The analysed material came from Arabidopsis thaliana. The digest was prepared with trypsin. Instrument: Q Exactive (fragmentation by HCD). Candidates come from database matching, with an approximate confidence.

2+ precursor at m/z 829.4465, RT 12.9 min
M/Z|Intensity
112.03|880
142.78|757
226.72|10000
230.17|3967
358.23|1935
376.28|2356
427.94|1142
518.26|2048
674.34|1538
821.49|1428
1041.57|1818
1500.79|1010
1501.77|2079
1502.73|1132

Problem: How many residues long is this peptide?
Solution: A total of 11 residues.

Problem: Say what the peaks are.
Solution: y6 (821.49), y8 +GY (1041.57), b1 +[+229.1629]-Q (358.23), b2 +C[+57.0215] (518.26), b4 +VG (674.34), tag ion (230.17)

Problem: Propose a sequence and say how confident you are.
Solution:
* [+229.1629]-QC[+57.0215]VGYGTTSVK[+229.1629] 99%

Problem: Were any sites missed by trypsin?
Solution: Zero missed sites.